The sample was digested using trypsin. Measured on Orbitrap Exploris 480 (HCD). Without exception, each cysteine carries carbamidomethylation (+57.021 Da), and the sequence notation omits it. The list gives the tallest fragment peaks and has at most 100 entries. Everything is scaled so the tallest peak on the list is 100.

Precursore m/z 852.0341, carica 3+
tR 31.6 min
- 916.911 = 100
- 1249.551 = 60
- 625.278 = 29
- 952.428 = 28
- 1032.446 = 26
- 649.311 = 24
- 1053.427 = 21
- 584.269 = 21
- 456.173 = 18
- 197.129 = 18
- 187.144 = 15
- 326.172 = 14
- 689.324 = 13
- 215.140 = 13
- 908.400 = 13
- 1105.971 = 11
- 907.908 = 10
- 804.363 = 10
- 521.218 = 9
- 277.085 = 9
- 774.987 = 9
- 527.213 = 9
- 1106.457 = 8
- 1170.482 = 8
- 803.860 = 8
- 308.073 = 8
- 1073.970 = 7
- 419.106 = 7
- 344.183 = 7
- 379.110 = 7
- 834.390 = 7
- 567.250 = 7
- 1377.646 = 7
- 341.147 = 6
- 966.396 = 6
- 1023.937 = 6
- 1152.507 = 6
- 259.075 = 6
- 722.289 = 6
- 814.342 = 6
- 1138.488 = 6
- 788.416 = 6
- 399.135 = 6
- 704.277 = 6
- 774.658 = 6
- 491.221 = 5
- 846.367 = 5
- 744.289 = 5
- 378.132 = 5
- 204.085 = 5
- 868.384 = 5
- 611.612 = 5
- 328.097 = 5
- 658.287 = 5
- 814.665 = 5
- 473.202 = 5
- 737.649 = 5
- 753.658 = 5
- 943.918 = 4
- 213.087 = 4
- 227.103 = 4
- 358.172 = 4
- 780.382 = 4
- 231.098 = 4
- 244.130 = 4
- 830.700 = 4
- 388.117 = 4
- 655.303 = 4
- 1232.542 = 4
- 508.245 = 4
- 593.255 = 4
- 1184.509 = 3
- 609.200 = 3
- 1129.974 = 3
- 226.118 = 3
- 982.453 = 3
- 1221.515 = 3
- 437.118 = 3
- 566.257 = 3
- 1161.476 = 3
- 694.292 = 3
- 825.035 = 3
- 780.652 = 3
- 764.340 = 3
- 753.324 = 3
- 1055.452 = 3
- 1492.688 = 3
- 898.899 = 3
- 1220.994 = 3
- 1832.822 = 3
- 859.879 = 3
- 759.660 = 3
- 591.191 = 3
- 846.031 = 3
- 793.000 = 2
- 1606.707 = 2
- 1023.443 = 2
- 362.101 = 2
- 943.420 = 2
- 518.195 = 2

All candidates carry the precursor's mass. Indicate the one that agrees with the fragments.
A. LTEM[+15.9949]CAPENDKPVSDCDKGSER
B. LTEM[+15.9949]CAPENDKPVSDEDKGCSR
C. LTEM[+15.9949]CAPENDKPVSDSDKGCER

Candidate C. Matched ions (b and y): 23 for A, 23 for B and 26 for C.

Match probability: 99%
Explained peaks: 187.144 is a2, 197.129 is b2-H2O, 213.087 is internal TE-H2O, 215.140 is b2, 227.103 is internal PE, 231.098 is internal TE, 244.130 is internal DK, 259.075 is internal EM[+15.9949]-H2O, 277.085 is internal EM[+15.9949], 308.073 is internal M[+15.9949]C, 326.172 is b3-H2O, 341.147 is internal PEN, 344.183 is b3, 358.172 is internal NDK, 378.132 is internal TEM[+15.9949], 379.110 is internal M[+15.9949]CA, 419.106 is internal EM[+15.9949]C-H2O, 437.118 is internal EM[+15.9949]C, 456.173 is internal PEND, 473.202 is b4-H2O, 491.221 is b4, 521.218 is y4, 527.213 is y9²⁺, 584.269 is internal PENDK, 625.278 is y11²⁺, 649.311 is y5, 658.287 is b6-CH4SO, 689.324 is y12²⁺, 694.292 is a6, 704.277 is b6-H2O, 722.289 is b6, 737.649 is y19³⁺, 764.340 is y6, 803.860 is y14²⁺, 804.363 is y14²⁺ 13C, 814.342 is y21³⁺, 830.700 is prec-CH4SO³⁺, 846.031 is prec-H2O³⁺, 846.367 is prec-NH3³⁺, 859.879 is y15-NH3²⁺, 868.384 is y15²⁺, 907.908 is y16-H2O²⁺, 908.400 is y16-NH3²⁺, 916.911 is y16²⁺, 943.420 is y17-H2O²⁺, 943.918 is y17-NH3²⁺, 952.428 is y17²⁺, 966.396 is y8, 1023.443 is y18-H2O²⁺, 1023.937 is y18-NH3²⁺, 1032.446 is y18²⁺, 1053.427 is y9, 1073.970 is y19-CH4SO²⁺, 1105.971 is y19²⁺, 1138.488 is y20-CH4SO²⁺, 1152.507 is y10, 1161.476 is y20-H2O²⁺, 1170.482 is y20²⁺, 1220.994 is y21²⁺, 1232.542 is y11-NH3, 1249.551 is y11, 1377.646 is y12, 1492.688 is y13, 1606.707 is y14, 1832.822 is y16